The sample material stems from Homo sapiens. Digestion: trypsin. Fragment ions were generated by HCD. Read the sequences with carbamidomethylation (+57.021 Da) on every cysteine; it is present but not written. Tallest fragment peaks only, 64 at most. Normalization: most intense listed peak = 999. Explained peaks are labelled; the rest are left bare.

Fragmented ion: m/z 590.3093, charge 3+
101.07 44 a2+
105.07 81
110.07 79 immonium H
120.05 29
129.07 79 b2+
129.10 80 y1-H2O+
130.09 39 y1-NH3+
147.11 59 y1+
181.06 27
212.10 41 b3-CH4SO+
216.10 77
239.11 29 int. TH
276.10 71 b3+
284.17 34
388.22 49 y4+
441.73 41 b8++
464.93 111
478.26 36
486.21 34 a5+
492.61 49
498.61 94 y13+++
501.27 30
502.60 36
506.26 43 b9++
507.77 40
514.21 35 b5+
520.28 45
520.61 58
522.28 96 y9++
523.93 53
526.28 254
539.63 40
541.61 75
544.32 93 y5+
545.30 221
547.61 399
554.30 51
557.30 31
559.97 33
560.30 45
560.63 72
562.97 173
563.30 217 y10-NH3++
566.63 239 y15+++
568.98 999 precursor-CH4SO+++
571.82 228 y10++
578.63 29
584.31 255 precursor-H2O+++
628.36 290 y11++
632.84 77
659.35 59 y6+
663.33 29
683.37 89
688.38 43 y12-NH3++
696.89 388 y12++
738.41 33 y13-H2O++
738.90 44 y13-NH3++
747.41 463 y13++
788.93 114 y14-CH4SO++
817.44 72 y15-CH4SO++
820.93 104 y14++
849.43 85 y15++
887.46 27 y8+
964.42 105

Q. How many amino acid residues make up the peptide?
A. It contains 16 residues.

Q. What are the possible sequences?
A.
1) AGM(ox)THIVREVDRPGSK: 99%